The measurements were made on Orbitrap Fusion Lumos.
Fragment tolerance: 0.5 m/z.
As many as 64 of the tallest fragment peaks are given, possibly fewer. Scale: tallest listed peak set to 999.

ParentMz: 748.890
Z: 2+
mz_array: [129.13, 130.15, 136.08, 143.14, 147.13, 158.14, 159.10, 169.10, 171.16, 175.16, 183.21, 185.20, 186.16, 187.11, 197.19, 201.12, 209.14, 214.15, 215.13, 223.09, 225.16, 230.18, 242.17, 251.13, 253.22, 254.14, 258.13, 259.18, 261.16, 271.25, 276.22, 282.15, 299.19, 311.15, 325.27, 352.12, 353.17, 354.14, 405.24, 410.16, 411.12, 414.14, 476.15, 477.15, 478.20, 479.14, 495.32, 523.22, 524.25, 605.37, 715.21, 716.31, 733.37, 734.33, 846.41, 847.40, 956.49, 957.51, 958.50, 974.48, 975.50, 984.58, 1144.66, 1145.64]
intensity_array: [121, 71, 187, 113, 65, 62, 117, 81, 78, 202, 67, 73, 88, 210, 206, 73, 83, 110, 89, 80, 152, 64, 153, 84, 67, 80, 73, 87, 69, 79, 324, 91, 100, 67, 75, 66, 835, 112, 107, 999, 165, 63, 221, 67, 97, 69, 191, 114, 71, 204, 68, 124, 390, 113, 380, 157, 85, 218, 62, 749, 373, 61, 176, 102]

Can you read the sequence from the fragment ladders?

Precursor: m/z 748.890; charge: 2+; neutral mass: 1495.765 Da.

Reading the y ions from the C-terminus, with water plus a proton (19.018) as the start:
y1 175.16: +156.14 = R
y2 276.22: +101.06 = T
y3 405.24: +129.02 = E
y4 476.15: +70.91 = A
y5 605.37: +129.22 = E
y6 733.37: +128.00 = K/Q
y7 846.41: +113.04 = L/I
y8 974.48: +128.07 = K/Q
y10 1144.66: +170.18 = possibly A + V, or G + L/I
Gap between the last y ion and the whole peptide (MH+): 352.11 = a gap (residues unknown)

b ions in order from the N-terminus, measured from a proton (1.007):
b2 225.16: +224.15 = possibly H + S
b3 353.17: +128.01 = K/Q
b4 410.16: +56.99 = G
b5 523.22: +113.06 = L/I

Together the steps give <224.15>(K/Q)GL(K/Q)L(K/Q)EAETR, with each open stretch written as its mass. L stands for leucine or isoleucine, which have the same mass.

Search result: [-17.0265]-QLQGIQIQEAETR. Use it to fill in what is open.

[-17.0265]-QL accounts for the 224.15 gap (calc. 224.116).
Peptide mass: 1495.763 Da (calculated).

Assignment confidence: 0.99
Peak identities:
* 410.16 = b4+
* 353.17 = b3+
* 974.48 = y8+
* 733.37 = y6+
* 846.41 = y7+
* 975.50 = y8+ isotope
* 276.22 = y2+
* 476.15 = y4+
* 957.51 = y8-NH3+
* 197.19 = a2+
* 605.37 = y5+
* 175.16 = y1+
* 495.32 = a5+
* 1144.66 = y10+
* 411.12 = b4+ isotope
* 847.40 = y7+ isotope
* 225.16 = b2+
* 716.31 = y6-NH3+
* 523.22 = b5+
* 734.33 = y6+ isotope
* 354.14 = b3+ isotope
* 405.24 = y3+
* 1145.64 = y10+ isotope
* 259.18 = y2-NH3+
* 956.49 = y8-H2O+
* 325.27 = a3+
* 258.13 = y2-H2O+
* 477.15 = y4+ isotope
* 958.50 = y8-NH3+ isotope
* 158.14 = y1-NH3+